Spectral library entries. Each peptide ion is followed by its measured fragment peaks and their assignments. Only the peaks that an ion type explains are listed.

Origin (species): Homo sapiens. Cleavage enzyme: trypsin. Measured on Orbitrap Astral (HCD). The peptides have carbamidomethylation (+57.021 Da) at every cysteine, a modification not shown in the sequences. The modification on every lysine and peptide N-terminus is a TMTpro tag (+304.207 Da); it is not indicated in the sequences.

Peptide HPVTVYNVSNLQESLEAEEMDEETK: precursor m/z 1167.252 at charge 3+
268.169	23	y2-NH3 2+
315.164	25	int(SNL)
370.222	49	b4 2+
410.751	35	b5-H2O 2+
442.269	58	b1
451.320	49	y1
501.287	55	b6 2+
552.366	74	y2
558.307	28	b7 2+
607.849	23	b8 2+
764.922	93	b11 2+
792.438	51	y4-H2O
819.948	47	b12-H2O 2+
838.526	23	b5
893.480	89	b13 2+
925.481	34	y5
1049.043	100	b16-H2O 2+
1056.513	33	y6
1085.074	30	b17-NH3 2+
1222.616	48	b19 2+
1314.605	30	y8
1514.708	23	y10
P(correct): 0.99